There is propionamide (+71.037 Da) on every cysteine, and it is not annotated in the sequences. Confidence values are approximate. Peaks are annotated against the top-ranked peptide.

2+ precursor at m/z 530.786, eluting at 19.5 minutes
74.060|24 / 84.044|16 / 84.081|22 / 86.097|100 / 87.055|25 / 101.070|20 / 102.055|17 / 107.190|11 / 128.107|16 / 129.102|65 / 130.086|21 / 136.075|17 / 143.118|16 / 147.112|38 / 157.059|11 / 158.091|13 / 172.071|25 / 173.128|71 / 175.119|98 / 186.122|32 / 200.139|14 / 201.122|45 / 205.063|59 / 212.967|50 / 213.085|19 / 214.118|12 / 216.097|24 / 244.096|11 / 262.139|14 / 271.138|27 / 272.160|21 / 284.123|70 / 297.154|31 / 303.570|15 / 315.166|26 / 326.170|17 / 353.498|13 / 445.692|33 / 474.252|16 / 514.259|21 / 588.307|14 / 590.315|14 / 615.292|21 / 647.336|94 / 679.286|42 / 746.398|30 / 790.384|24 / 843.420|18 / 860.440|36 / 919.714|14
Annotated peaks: 147.112 is y1+ | 262.139 is y2+ | 590.315 is y5+ | 647.336 is y6+ | 746.398 is y7+ | 860.440 is y8+ | 201.122 is b2+ | 315.166 is b3+ | 129.102 is y1-H2O+ | 130.086 is y1-NH3+ | 843.420 is y8-NH3+ | 297.154 is b3-H2O+ | 173.128 is a2+ | 271.138 is NVG internal | 74.060 is Imm-T | 84.044 is Imm-Q-NH3 | 84.081 is Imm-K-NH3 | 86.097 is Imm-L/I | 87.055 is Imm-N | 101.070 is Imm-Q
Proposed peptide: VTNVGSQIDK
Confidence in the match: 99%
Other contenders: none
Formula: C44H77N13O17
Calculated monoisotopic mass: 1059.5560 Da
Protein's organism: Bos taurus

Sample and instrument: The sample comes from Bos taurus. Recorded for this sample: strain: German Holstein; material: kidney cortex and medulla; medium: total mixed ration, 15% crude protein. Peptides were produced with trypsin as the protease. Source instrument: Q Exactive HF.